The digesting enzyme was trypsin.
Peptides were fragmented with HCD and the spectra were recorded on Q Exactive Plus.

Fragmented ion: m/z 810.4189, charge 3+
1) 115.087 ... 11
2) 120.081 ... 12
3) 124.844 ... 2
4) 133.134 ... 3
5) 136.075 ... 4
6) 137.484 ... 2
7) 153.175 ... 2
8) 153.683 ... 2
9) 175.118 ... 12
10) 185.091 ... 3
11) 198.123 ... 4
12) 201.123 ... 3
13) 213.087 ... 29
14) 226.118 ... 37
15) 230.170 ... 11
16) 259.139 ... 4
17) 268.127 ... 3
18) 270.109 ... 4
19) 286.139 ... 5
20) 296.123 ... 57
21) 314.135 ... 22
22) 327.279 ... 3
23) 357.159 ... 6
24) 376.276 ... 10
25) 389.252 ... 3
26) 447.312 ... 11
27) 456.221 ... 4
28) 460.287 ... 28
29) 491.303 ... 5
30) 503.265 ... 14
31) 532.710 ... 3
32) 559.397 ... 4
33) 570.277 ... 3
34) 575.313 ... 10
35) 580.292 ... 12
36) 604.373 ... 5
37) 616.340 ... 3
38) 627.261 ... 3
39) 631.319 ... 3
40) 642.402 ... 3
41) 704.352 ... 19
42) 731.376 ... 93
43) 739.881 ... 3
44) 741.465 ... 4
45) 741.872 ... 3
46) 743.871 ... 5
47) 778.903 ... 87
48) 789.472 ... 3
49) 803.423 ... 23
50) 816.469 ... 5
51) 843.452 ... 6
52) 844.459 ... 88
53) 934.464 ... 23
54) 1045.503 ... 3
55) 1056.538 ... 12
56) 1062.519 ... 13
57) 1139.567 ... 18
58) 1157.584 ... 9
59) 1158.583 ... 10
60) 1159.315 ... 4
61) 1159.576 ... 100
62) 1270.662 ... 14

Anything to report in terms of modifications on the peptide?
Yes: a TMT 6/10/11-plex tag on the N-terminus.

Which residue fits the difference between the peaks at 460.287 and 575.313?
A difference of 115.026 is observed; it matches aspartate (D), residue mass 115.027.

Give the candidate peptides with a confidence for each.
(+229.16)-TGDLDLPDTLPQMVEDALTR
Confidence: 99%

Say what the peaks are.
175.118	y1
185.091	int(PD-CO)
198.123	int(PQ-CO)
213.087	int(PD)
226.118	int(PQ)
230.170	tag ion
259.139	y2-NH3
286.139	int(GDL)
296.123	int(PDT-H2O)
314.135	int(PDT)
357.159	int(PQM)
389.252	y3
460.287	y4
503.265	b3
575.313	y5
580.292	y10^2
704.352	y6
731.376	b5
803.423	y7
816.469	a6
844.459	b6
934.464	y8
1045.503	y9-NH3
1056.538	b8
1062.519	y9
1139.567	b9-H2O
1157.584	b9
1158.583	b9 13C
1159.576	y10
1270.662	b10